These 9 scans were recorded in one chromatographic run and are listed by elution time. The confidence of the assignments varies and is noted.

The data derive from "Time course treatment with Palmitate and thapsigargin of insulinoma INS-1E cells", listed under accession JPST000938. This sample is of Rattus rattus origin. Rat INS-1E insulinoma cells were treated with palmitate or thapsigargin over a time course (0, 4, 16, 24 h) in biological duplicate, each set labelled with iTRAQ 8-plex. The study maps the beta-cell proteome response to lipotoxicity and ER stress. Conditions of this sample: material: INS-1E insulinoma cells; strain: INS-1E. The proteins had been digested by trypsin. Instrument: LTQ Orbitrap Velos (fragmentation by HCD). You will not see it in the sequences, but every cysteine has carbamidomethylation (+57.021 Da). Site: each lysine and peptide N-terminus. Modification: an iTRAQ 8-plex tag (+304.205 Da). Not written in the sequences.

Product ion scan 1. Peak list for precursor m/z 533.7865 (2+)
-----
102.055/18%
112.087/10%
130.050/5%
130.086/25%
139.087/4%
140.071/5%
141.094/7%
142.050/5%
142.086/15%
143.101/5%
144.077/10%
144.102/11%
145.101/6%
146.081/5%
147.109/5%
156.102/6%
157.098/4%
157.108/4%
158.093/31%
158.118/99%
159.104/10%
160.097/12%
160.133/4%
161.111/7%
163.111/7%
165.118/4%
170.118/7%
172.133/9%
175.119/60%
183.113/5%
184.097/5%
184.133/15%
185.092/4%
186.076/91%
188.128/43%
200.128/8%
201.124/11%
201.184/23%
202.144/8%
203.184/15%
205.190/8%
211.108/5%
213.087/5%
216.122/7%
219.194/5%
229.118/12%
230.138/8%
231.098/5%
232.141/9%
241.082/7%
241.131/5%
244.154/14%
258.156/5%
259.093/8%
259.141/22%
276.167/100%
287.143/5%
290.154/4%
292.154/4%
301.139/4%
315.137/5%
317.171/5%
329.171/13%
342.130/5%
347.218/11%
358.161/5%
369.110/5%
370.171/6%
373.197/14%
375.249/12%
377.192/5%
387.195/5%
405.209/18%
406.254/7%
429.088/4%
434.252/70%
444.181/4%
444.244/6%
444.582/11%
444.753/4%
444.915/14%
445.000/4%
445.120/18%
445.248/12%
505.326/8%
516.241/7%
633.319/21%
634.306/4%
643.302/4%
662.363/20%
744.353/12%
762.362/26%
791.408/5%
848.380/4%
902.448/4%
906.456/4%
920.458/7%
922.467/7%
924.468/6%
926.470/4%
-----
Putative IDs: no peptide assigned

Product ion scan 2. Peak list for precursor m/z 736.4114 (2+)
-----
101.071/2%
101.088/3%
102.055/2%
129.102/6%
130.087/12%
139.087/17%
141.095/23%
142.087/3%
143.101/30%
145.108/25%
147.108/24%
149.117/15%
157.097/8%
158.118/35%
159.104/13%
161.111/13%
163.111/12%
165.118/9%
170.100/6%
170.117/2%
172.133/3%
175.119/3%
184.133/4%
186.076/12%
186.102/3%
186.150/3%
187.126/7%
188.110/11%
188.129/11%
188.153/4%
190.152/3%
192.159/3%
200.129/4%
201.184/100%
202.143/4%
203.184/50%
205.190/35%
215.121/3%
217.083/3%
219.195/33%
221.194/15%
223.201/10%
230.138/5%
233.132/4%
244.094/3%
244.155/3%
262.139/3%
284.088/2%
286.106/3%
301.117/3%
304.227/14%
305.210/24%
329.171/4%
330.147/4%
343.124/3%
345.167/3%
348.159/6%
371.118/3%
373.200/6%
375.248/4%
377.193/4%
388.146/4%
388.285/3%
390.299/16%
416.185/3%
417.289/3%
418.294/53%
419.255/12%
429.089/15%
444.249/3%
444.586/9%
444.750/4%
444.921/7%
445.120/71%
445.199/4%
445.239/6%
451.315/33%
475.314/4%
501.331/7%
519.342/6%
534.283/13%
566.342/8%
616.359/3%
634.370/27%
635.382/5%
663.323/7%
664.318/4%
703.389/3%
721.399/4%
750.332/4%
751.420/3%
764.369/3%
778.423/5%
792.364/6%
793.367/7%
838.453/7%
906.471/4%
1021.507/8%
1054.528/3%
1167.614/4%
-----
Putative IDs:
* ITDSGQDK | firm
Matched peaks:
101.071	Q immonium
305.210	cleaved tag
390.299	a1
418.294	b1
451.315	y1
501.331	b2-H2O
519.342	b2
566.342	y2
616.359	b3-H2O
634.370	b3
635.382	b3 isotope
703.389	b4-H2O
721.399	b4
751.420	y4
778.423	b5
838.453	y5
906.471	b6
1021.507	b7
1054.528	y7

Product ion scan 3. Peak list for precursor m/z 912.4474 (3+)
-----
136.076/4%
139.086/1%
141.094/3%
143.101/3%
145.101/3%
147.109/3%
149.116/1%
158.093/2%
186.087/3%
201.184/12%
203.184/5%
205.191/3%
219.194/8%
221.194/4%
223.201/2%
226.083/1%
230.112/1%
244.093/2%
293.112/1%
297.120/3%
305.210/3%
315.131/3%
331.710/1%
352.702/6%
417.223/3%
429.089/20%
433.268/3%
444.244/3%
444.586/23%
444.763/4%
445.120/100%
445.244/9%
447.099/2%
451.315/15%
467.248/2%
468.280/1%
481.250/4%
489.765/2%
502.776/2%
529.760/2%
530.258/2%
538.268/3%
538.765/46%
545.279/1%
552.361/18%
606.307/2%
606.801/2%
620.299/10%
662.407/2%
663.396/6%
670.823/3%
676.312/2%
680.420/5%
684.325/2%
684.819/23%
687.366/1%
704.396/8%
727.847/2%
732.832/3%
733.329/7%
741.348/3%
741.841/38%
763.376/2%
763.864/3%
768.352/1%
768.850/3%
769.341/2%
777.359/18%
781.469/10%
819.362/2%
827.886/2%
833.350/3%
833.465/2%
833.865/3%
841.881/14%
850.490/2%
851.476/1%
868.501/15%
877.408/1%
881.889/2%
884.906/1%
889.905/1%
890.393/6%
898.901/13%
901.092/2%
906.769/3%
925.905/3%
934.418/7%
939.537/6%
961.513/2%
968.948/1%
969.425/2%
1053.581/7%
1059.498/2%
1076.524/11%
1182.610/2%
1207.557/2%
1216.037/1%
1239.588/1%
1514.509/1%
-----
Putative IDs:
* QRDEQDYENAENASTQTK | firm
Matched peaks:
136.076	Y immonium
158.093	int. NA-CO
186.087	int. NA
230.112	int. TQ
244.093	int. QD
293.112	int. YE
297.120	int. ENA-H2O
305.210	cleaved tag
315.131	int. ENA
331.710	y3-H2O++
352.702	b3++
417.223	b4++
433.268	b1
451.315	y1
481.250	b5++
529.760	b6-H2O++
530.258	b6-H2O++ isotope
538.765	b6++
552.361	y2
620.299	b7++
662.407	y3-H2O
663.396	y3-NH3
680.420	y3
684.819	b8++
687.366	b3-NH3
704.396	b3
732.832	b9-H2O++
733.329	b9-NH3++
741.841	b9++
768.352	b10-H2O++
768.850	b10-NH3++
769.341	b10-NH3++ isotope
777.359	b10++
781.469	y4
841.881	b11++
850.490	y5-H2O
851.476	y5-NH3
868.501	y5
890.393	b12-NH3++
898.901	b12++
906.769	prec-NH3+++
925.905	b13-NH3++
934.418	b13++
939.537	y6
969.425	b14-NH3++
1053.581	y7
1059.498	b6-NH3
1076.524	b6
1239.588	b7

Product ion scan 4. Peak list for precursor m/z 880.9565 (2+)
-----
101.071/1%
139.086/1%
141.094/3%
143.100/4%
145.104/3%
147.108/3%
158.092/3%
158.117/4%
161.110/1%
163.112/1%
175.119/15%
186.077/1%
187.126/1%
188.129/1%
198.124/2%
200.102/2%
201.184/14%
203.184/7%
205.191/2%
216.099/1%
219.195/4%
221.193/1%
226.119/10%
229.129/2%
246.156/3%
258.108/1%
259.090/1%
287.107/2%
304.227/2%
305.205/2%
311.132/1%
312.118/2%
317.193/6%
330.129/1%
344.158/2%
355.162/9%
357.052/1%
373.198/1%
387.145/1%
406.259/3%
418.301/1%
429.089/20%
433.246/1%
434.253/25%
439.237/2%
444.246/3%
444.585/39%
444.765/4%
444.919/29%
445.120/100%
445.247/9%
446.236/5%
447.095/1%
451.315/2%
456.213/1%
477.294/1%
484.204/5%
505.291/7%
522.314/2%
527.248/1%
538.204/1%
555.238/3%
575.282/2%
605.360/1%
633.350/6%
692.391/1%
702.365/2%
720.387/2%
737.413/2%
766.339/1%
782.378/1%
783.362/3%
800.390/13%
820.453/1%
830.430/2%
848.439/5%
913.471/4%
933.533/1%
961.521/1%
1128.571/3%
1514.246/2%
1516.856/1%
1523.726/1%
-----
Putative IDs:
* EAQSQLPQEEAAR | firm
Matched peaks:
101.071	Q immonium
158.092	y1-NH3
175.119	y1
229.129	y2-NH3
246.156	y2
312.118	int. EEA-H2O
317.193	y3
330.129	int. EEA
344.158	int. QSQ
355.162	int. PQE
387.145	int. QEE
406.259	a1
434.253	b1
446.236	y4
477.294	a2
484.204	int. PQEE
505.291	b2
555.238	int. PQEEA
575.282	y5
605.360	a3
633.350	b3
692.391	a4
702.365	b4-H2O
720.387	b4
782.378	y7-H2O
783.362	y7-NH3
800.390	y7
820.453	a5
830.430	b5-H2O
848.439	b5
913.471	y8
933.533	a6
961.521	b6
1128.571	y10

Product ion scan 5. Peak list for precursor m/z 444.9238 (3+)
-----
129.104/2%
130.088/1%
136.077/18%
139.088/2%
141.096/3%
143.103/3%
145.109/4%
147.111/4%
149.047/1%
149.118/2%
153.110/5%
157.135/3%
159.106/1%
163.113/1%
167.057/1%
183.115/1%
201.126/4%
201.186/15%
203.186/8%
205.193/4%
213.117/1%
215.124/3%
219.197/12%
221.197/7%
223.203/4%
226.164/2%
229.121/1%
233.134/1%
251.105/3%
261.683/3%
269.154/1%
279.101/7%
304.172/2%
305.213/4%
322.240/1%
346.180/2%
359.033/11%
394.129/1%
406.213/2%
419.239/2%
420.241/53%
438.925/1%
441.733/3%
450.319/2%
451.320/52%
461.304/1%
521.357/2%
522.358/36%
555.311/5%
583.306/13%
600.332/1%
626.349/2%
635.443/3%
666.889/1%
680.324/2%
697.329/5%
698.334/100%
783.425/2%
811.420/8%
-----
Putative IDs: no reliable match

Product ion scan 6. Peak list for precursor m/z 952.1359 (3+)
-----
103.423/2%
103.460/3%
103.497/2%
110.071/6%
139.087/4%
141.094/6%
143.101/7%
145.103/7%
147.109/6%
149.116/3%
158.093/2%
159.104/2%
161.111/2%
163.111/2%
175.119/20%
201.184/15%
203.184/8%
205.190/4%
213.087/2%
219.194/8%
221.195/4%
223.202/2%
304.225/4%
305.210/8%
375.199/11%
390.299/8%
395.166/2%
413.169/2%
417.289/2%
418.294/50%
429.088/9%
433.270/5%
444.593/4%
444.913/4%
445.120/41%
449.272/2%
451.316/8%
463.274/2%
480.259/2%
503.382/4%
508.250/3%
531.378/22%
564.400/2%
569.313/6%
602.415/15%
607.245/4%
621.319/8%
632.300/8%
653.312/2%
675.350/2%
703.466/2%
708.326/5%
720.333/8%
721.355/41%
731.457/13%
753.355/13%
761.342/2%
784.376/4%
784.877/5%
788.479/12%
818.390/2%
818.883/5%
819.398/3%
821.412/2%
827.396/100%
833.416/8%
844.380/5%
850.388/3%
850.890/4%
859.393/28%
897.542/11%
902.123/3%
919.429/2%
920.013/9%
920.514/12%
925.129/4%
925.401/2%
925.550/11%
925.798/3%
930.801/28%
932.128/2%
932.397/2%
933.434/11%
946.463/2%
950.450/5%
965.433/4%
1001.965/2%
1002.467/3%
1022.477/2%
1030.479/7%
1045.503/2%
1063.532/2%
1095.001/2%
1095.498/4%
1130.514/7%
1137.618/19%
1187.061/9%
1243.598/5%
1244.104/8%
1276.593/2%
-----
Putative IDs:
* LLAEGHPDPDAELQRM(ox)EQEAER | firm
Matched peaks:
110.071	H immonium
158.093	y1-NH3
175.119	y1
305.210	cleaved tag
375.199	y3
390.299	a1
395.166	int. AEGH
413.169	int. PDAE
418.294	b1
463.274	b6++
503.382	a2
531.378	b2
569.313	b8++
602.415	b3
621.319	y10-CH4SO++
632.300	y5
653.312	y10++
675.350	b10++
703.466	a4
721.355	y12-CH4SO++
731.457	b4
753.355	y12++
761.342	y6
788.479	b5
827.396	y14-CH4SO++
844.380	y7-CH4SO
850.388	y14-H2O++
850.890	y14-NH3++
859.393	y14++
897.542	a6
925.550	b6
930.801	prec-CH4SO+++
933.434	y16-CH4SO++
946.463	prec-NH3+++
965.433	y16++
1137.618	b8

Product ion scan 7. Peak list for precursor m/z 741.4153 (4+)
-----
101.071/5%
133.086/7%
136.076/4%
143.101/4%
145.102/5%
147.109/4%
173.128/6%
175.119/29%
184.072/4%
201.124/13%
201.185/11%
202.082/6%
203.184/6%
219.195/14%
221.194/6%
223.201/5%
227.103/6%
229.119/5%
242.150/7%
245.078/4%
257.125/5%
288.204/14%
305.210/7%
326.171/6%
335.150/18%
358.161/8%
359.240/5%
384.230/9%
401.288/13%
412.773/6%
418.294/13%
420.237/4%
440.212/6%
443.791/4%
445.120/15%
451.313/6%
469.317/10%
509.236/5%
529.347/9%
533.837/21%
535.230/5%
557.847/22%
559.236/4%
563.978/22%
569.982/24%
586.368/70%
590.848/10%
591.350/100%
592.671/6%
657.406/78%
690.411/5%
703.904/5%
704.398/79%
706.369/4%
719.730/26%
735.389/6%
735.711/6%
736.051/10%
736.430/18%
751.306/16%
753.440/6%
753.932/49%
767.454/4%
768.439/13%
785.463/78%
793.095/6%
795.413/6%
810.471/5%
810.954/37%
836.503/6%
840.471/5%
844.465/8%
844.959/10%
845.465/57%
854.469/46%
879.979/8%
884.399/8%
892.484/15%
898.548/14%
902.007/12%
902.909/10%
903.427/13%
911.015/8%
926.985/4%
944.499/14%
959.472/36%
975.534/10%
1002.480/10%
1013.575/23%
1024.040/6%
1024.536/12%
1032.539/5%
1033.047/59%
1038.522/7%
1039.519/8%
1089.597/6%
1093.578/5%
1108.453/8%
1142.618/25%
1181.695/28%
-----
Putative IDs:
* SKIEDPEVNSIEDIQAGQLLR | firm
Matched peaks:
101.071	Q immonium
173.128	int. SI-CO
175.119	y1
184.072	int. NS-H2O
201.124	int. SI
202.082	int. NS
227.103	int. PE
229.119	int. EV
242.150	int. IQ
245.078	int. ED
257.125	int. QAG
288.204	y2
305.210	cleaved tag
326.171	int. PEV
358.161	int. IED
401.288	y3
412.773	b2++
440.212	int. PEVN
469.317	b3++
529.347	y4
533.837	b4++
586.368	y5
591.350	b5++
657.406	y6
704.398	b7++
753.932	b8++
768.439	y7-NH3
785.463	y7
810.954	b9++
845.465	b10-H2O++
854.469	b10++
898.548	y8
902.007	b11-H2O++
911.015	b11++
975.534	b12++
1013.575	y9
1024.040	b13-H2O++
1024.536	b13-NH3++
1033.047	b13++
1089.597	b14++
1142.618	y10
1181.695	b5

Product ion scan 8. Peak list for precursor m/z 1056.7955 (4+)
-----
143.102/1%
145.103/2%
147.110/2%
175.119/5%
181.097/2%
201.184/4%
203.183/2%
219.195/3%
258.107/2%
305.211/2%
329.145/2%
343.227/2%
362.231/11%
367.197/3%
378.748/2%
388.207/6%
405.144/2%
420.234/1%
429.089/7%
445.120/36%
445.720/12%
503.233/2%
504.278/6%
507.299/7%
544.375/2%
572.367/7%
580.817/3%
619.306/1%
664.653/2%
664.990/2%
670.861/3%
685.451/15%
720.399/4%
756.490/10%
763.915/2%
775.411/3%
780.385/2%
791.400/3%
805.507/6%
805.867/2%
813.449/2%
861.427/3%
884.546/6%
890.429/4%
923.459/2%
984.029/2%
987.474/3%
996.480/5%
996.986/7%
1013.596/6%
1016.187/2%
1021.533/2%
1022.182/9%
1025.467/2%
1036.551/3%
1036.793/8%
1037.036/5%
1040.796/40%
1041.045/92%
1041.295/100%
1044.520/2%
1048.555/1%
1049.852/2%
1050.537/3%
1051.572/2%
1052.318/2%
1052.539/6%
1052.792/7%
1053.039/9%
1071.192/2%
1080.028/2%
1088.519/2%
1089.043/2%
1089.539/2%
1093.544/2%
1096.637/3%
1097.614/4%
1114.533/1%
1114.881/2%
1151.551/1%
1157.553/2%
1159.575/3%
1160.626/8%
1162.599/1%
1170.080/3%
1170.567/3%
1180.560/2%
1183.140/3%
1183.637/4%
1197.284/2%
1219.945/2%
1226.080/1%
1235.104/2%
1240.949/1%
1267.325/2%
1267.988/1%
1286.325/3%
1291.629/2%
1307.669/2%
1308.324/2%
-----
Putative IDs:
* GPLLAQEM(ox)PTVSVLEYALPQRPPQGPEDDRDLSER | firm
Matched peaks:
175.119	y1
305.211	cleaved tag
329.145	int. AQE
362.231	b1
388.207	y6++
405.144	int. QEM(ox)
445.720	y7++
503.233	y8++
504.278	y4
544.375	a3
572.367	b3
619.306	y5
664.653	y17+++
664.990	y17+++ isotope
685.451	b4
756.490	b5
775.411	y6
780.385	y20+++
805.867	y14++
884.546	b6
890.429	y7
996.480	y17++
996.986	y17++ isotope
1013.596	b7
1022.182	y27+++
1040.796	prec-CH4SO++++
1041.045	prec-CH4SO++++ isotope
1041.295	prec-CH4SO++++ 2nd isotope
1044.520	y18-NH3++
1052.539	prec-NH3++++
1052.792	prec-NH3++++ isotope
1053.039	y18++
1071.192	y28+++
1080.028	y19-NH3++
1088.519	y19++
1096.637	b8-CH4SO
1160.626	b8
1170.080	y20++
1170.567	y20++ isotope
1180.560	y31+++
1226.080	y21-NH3++
1240.949	b31+++

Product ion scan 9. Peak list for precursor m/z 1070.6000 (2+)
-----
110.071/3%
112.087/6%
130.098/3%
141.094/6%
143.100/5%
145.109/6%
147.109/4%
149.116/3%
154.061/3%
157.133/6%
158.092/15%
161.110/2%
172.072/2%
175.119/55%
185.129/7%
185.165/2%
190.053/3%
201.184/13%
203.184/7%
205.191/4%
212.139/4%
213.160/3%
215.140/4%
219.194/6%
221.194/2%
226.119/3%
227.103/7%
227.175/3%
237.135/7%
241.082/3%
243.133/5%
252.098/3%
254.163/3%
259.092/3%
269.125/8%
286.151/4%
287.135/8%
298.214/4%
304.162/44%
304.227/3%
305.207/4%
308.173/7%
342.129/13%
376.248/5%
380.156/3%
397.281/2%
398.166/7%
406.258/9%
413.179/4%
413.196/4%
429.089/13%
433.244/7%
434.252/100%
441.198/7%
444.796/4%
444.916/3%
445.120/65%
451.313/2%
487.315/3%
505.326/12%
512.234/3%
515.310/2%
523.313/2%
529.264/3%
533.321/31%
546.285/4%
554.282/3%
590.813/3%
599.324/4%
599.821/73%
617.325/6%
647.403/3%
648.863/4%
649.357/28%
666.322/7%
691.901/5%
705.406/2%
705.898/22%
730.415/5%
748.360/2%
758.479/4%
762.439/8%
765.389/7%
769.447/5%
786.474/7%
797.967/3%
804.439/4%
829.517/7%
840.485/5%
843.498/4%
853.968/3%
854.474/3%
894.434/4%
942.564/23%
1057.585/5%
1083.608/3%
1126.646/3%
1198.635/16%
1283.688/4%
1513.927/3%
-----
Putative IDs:
* EVPRAPEDVILALEER | firm
Matched peaks:
112.087	R-NH3 immonium
157.133	int. LA-CO
158.092	y1-NH3
175.119	y1
185.129	int. LA
185.165	int. VI-CO
213.160	int. VI
215.140	int. LE-CO
227.103	int. PE
227.175	int. IL
241.082	int. EE-H2O
243.133	int. LE
254.163	int. PR
259.092	int. EE
286.151	y2-H2O
287.135	y2-NH3
298.214	int. ILA
304.162	y2
305.207	cleaved tag
342.129	int. PED
397.281	int. VILA
406.258	a1
434.252	b1
441.198	int. PEDV
505.326	a2
515.310	b2-H2O
529.264	y4-NH3
533.321	b2
546.285	y4
554.282	int. PEDVI
590.813	b8-H2O++
599.324	y5-H2O
599.821	b8++
617.325	y5
649.357	b9++
666.322	int. PRAPED
705.898	b10++
730.415	y6
758.479	a4
762.439	b11++
769.447	b4-NH3
786.474	b4
797.967	b12++
804.439	y14++
840.485	b5-NH3
843.498	y7
853.968	y15++
854.474	y15++ isotope
942.564	y8
1057.585	y9
1083.608	b7
1198.635	b8
1283.688	y11